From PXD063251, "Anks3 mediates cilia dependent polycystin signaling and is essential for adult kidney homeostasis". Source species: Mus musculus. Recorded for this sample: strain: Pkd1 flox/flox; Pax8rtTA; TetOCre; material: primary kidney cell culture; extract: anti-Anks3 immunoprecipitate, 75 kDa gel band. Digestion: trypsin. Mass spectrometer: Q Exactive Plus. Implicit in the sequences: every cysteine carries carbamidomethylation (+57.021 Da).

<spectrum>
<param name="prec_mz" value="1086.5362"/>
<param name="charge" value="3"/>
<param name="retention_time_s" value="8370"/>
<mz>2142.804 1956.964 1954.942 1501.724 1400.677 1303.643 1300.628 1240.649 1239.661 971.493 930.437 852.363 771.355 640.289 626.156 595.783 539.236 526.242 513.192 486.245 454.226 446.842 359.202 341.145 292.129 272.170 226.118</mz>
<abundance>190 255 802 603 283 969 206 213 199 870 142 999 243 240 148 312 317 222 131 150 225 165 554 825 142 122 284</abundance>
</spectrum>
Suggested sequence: M[+15.9949]QHLNPDPQLIPDQITTDVNPE[+14.0157]CLVSPR, unlikely
Neutral mass: 3256.587 Da
Assigned peaks: 226.118 is PQ internal | 272.170 is y(2) | 341.145 is DPQ internal | 359.202 is y(3) | 454.226 is DPQL internal | 486.245 is y(8)++ | 526.242 is b(4) | 539.236 is b(9)++ | 595.783 is b(10)++ | 640.289 is b(5) | 852.363 is b(7) | 971.493 is y(8) | 1303.643 is b(11) | 1501.724 is y(13) | 1954.942 is y(17)